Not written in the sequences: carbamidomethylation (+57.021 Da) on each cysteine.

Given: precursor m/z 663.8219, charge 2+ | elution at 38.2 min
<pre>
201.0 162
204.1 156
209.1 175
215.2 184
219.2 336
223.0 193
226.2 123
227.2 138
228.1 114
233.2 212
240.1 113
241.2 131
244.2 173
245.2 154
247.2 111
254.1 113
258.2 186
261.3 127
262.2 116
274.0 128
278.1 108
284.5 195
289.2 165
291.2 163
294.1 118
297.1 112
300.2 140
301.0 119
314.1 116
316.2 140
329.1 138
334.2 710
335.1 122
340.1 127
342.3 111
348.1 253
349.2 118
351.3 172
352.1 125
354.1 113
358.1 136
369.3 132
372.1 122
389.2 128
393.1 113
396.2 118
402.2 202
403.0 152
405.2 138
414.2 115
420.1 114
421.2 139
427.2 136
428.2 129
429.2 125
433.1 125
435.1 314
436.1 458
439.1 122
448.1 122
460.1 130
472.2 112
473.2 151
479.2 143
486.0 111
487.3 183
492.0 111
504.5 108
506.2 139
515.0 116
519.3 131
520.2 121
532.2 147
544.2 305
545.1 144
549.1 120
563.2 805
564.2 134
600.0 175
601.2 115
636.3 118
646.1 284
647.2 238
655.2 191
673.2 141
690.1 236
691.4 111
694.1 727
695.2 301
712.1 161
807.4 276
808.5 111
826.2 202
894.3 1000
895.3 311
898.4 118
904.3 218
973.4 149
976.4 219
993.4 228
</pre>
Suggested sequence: GEFVSIMGASGSGK (99%)
PTMs: none
Molecular formula: C56H91N15O20S
Calculated monoisotopic mass: 1325.6286 Da
Precursor mass error: +0.5 ppm
From protein: Bacitracin export ATP-binding protein BceA (bceA, O34697)
Residues: 33-46
Order not shown by the fragments: G1-F3, G13-K14
Assigned peaks:
m/z 894.3: y10
m/z 563.2: y7
m/z 694.1: y8
m/z 334.2: b3
m/z 435.1: y5
m/z 895.3: y10 13C
m/z 695.2: y8 13C
m/z 807.4: y9
m/z 348.1: y4
m/z 993.4: y11
m/z 291.2: y3
m/z 204.1: y2
m/z 506.2: y6
m/z 564.2: y7 13C
m/z 433.1: b4
m/z 520.2: b5
m/z 808.5: y9 13C

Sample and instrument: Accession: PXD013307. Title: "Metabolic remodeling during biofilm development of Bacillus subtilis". The specimen is from Bacillus subtilis subsp. subtilis NCIB 3610 = ATCC 6051 = DSM 10. Experimental condition: strain: NCIB 3610; material: pellicle biofilm cells; time: 32 h. The protease here was trypsin. MS/MS fragmentation: HCD. Fragments were measured at unit resolution, so match them within 0.5 m/z.